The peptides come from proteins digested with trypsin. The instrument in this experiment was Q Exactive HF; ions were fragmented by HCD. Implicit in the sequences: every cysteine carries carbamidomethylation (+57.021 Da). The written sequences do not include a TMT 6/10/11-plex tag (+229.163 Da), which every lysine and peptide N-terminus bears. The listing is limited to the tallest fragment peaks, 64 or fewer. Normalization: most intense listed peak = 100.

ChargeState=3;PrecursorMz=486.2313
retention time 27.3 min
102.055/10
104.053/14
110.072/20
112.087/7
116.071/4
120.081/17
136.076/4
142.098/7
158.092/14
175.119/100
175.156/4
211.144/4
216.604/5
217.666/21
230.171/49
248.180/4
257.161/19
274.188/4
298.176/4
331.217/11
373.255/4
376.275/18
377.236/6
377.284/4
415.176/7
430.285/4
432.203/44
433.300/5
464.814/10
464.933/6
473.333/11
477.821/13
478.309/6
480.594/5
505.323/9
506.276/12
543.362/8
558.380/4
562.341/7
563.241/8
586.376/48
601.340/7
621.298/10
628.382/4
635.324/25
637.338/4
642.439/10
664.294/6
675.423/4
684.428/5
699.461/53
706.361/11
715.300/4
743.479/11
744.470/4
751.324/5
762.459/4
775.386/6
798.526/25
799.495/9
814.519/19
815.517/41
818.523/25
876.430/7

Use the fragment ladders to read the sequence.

For precursor m/z 486.2313 and charge 3+: neutral mass 1455.672 Da.

y ladder from the C-terminus, baseline water + proton = 19.018:
y1 175.119: +156.101 = R
y3 432.203: +257.084 = a gap that fits C(+57.02) + P, or E + Q (order open)
y4 563.241: +131.038 = M
y5 664.294: +101.053 = T
y6 751.324: +87.030 = S
Difference between MH+ and the last y ion: 705.36 = a gap, not read here

b ladder as read from the N-terminus, with a proton (1.007) as the base:
b1 377.236: +376.229 = F with the terminal +229.16
b2 506.276: +129.040 = E
b3 635.324: +129.048 = E
b4 706.361: +71.037 = A

Putting the steps together: FEEASTM[257.084]R. This is not a full sequence.

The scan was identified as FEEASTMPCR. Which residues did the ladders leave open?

Gap 257.084 -> PC[Carbamidomethyl] (257.083)
Calculated mass 1455.669 Da; observed 1455.672 Da.

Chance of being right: 99%
Peak annotations:
| m/z | ion |
|---|---|
| 175.12 | y1 |
| 432.20 | y3 |
| 216.60 | y3++ |
| 563.24 | y4 |
| 664.29 | y5 |
| 751.32 | y6 |
| 377.24 | b1 |
| 506.28 | b2 |
| 635.32 | b3 |
| 706.36 | b4 |
| 158.09 | y1-NH3 |
| 415.18 | y3-NH3 |
| 775.39 | b5-H2O |
| 876.43 | b6-H2O |
| 102.06 | imm(E) |
| 104.05 | imm(M) |
| 112.09 | imm(R-NH3) |
| 120.08 | imm(F) |
| 230.17 | whole tag |